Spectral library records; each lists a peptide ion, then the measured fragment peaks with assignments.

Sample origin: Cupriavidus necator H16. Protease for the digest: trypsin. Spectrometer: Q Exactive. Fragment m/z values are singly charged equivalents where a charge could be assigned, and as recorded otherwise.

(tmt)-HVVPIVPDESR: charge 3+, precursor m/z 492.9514
110.072=7% = imm. H|112.088=6% = imm. R-17|115.087=4%|116.071=4%|120.082=4%|143.119=6%|158.093=9% = y1-17|169.098=6%
173.150=10%|175.120=32% = y1|183.150=58% = PI-28 internal|184.119=4% = b1^2|185.093=4% = PD-28 internal|185.166=9% = IV-28 internal|187.109=7%|211.145=36% = PI internal
213.088=10% = PD internal|213.161=8% = IV internal|215.104=7%|219.656=4%|230.171=35% = cleaved tag|232.130=4%|233.654=6% = b2^2|242.115=7%
245.125=4% = y2-17|262.152=33% = y2|310.214=5% = VPI internal|339.236=11% = a1|342.131=7% = PDE internal|367.230=95% = b1|373.185=3% = y3-18|376.277=11%
378.217=5%|385.257=9%|391.195=34% = y3|429.163=4% = PDES internal|438.304=9% = a2|444.303=4%|466.299=73% = b2|484.327=13%
490.320=8%|501.328=14%|506.222=15% = y4|515.341=8%|537.373=22% = a3|543.333=4%|565.368=100% = b3|586.248=9% = y5-17
603.275=95% = y5|603.405=4%|613.368=18%|662.422=13% = b4|674.442=5%|702.343=22% = y6|726.452=18%|747.508=4% = a5
775.504=12% = b5|815.425=8% = y7|827.501=7%|871.524=13%|912.480=19% = y8|985.623=26%|1320.750=5%|1475.865=11%
Estimated confidence: 99%

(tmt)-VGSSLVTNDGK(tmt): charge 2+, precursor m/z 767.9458
101.072=2%|110.072=2%|112.088=1%|120.082=2%|136.077=2%|143.119=1%|144.078=2%|155.127=2%
156.124=1%|158.094=1%|159.114=1%|173.151=6%|175.120=6%|177.104=1%|186.154=3%|212.105=1%
230.172=43% = cleaved tag|273.215=1%|279.181=1%|301.210=1%|301.246=9% = a1|329.241=10% = b1|343.257=1%|376.278=8% = y1
386.262=3% = b2|433.300=28% = y2|445.301=1% = a3|473.296=5% = b3|530.319=1% = y3-18|532.333=2% = a4|548.328=2% = y3|560.327=6% = b4
578.358=2%|645.418=4% = a5|662.372=4% = y4|673.410=10% = b5|758.942=5% = precursor-18^2|763.418=9% = y5|772.480=8% = b6|862.490=5% = y6
873.529=2% = b7|975.572=2% = y7|987.573=2% = b8|1062.609=2% = y8|1102.598=13% = b9|1149.636=2% = y9|1177.633=1%|1206.660=8% = y10
1305.730=2%|1362.755=4%|1364.749=1%|1377.759=2%|1380.775=25%|1420.786=1%|1534.895=100% = precursor
Estimated confidence: 99%

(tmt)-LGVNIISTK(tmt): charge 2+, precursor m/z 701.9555
110.072=2%|112.088=1%|120.082=2%|136.076=2%|143.119=2%|152.083=2%|159.114=1%|167.094=1%
169.134=1%|173.151=5%|175.120=3%|179.093=1%|186.154=4%|197.130=1%|200.140=1%|228.135=1%
230.171=42% = cleaved tag|271.141=2% = GVN internal|301.209=1%|315.261=9% = a1|343.256=11% = b1|345.199=1%|376.277=12% = y1|384.226=1% = GVNI internal
400.277=11% = b2|409.240=1%|414.293=1%|447.315=4%|471.316=2%|471.351=6% = a3|477.325=6% = y2|499.346=7% = b3
518.352=4%|564.357=14% = y3|585.394=2% = a4|599.373=5%|613.389=14% = b4|677.441=10% = y4|692.952=1% = precursor-18^2|698.478=5% = a5
726.473=11% = b5|790.525=3% = y5|839.557=7% = b6|904.569=7% = y6|926.589=3% = b7|1003.639=1% = y7|1009.630=1% = b8-18|1027.633=1% = b8
1045.646=1%|1060.658=8% = y8|1173.742=3%|1230.769=2%|1247.788=29%|1358.884=1%|1385.882=5%|1402.906=100% = precursor
1846.017=2%|1947.036=1%
Estimated confidence: 99%

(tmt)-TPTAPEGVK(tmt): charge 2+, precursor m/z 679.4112
155.127=2%|156.124=2%|158.093=2%|173.151=14%|175.120=11%|181.098=3%|186.154=6%|199.109=2%
212.104=2%|227.104=2%|230.171=47% = cleaved tag|252.135=3% = PTA-18 internal|259.198=2%|270.146=2% = PTA internal|273.214=2%|287.193=10%
301.211=2%|303.224=18% = a1|331.219=33% = b1|345.199=9%|376.277=16% = y1|416.273=3%|444.267=4%|475.346=3% = y2
529.321=6% = b3|530.279=4%|532.367=12% = y3|556.330=2%|572.362=4% = a4|600.357=12% = b4|603.347=2%|604.343=3%
655.399=2%|656.347=4%|660.324=2%|661.408=2% = y4|698.440=2%|702.484=8%|740.451=2% = y5-18|758.463=34% = y5
826.454=2% = b6|827.484=2%|829.500=9% = y6|871.418=2%|872.487=2%|873.482=2%|883.474=2% = b7|914.565=7%
930.547=2% = y7|1013.634=11%|1027.600=28% = y8|1128.655=4%|1141.654=4%|1158.670=2%|1184.688=2%|1201.625=3%
1202.709=10%|1203.701=17%|1295.767=5%|1297.789=2%|1313.787=6%|1339.800=13%|1355.741=10%|1357.818=100% = precursor
Estimated confidence: 99%